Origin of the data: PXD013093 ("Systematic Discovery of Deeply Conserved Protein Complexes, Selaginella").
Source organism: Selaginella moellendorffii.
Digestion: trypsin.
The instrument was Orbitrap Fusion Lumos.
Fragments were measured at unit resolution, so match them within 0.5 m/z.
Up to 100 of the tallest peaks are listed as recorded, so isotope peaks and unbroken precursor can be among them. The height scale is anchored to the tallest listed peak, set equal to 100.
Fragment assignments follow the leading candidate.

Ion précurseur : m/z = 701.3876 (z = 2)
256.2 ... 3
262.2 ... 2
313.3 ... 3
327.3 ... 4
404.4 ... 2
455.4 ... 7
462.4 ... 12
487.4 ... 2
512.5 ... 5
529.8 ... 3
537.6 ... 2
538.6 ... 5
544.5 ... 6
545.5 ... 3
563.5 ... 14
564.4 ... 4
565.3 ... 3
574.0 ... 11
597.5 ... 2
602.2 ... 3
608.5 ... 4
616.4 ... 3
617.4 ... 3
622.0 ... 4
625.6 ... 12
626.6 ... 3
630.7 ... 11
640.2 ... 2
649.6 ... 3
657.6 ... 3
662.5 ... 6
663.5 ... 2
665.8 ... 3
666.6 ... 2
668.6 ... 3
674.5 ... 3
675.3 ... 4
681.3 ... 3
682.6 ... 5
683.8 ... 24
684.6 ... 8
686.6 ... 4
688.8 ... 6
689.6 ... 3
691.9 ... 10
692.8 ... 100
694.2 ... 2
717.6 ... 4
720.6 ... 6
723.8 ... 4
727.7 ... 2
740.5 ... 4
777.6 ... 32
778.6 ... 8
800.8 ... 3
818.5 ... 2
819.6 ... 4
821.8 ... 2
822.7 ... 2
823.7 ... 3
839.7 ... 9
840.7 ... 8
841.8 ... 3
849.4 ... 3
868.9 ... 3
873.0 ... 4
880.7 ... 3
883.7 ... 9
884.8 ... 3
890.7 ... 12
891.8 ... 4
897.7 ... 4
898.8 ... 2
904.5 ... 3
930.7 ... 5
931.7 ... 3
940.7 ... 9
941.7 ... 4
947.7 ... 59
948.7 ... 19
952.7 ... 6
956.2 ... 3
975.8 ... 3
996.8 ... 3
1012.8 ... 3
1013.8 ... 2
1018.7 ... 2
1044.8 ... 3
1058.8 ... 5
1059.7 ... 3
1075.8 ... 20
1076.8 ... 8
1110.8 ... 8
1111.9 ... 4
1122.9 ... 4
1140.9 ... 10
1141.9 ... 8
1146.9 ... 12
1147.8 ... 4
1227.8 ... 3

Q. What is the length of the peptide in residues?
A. Residue count: 14.

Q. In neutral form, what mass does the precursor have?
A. The value is 1400.761 Da, the product of (m/z − 1.00728) and 2.

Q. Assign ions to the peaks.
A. b4 (327.3) | b5 (455.4) | y4 (462.4) | b6 (512.5) | y5 (563.5) | y5 isotope (564.4) | y11 2+ (574.0) | b7-NH3 (608.5) | b7 (625.6) | b7 isotope (626.6) | y12 2+ (630.7) | y6 (662.5) | y6 isotope (663.5) | p-H2O 2+ (692.8) | b8 (740.5) | y7 (777.6) | y7 isotope (778.6) | b9-NH3 (822.7) | b9 (839.7) | y8 (890.7) | y8 isotope (891.8) | b10 (940.7) | b10 isotope (941.7) | y9 (947.7) | y9 isotope (948.7) | y10 (1075.8) | y10 isotope (1076.8) | b12-H2O (1122.9) | b12 (1140.9) | b12 isotope (1141.9) | y11 (1146.9) | y11 isotope (1147.8) | b13 (1227.8)

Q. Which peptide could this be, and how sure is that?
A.
1) AAIAQGIDVTSLSR (99%)